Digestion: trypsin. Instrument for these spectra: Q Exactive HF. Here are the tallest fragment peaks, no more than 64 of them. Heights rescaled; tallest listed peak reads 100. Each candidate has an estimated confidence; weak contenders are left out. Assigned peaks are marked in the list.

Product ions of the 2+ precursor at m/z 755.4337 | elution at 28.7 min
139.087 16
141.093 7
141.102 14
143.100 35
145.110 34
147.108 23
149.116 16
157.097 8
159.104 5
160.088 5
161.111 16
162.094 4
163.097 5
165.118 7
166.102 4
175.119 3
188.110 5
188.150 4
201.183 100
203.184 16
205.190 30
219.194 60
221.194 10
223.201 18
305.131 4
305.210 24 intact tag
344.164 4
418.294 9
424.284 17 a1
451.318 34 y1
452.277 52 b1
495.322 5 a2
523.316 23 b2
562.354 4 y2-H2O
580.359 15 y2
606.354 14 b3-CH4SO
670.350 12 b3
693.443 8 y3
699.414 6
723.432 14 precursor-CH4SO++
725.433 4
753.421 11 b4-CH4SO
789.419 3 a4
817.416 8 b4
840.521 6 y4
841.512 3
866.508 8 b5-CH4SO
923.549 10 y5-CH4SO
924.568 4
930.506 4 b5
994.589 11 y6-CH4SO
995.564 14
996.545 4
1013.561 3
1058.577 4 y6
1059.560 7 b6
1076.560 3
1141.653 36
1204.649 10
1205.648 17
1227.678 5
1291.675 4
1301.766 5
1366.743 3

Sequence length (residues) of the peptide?
It has 7 residues.

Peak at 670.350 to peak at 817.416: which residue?
Taking the difference yields 147.066, in agreement with phenylalanine (F), residue mass 147.068.

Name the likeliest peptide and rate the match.
1. [iTRAQ8plex]-FAM[Oxidation]FIEK[iTRAQ8plex] 99%

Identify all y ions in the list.
y1, y2, y3, y4 and y6.

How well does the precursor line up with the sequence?
The error is +0.4 ppm relative to the theoretical m/z of 755.4334.

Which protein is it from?
Internexin neuronal intermediate filament protein, alpha b (A0A3Q1F529), residues 102 to 108.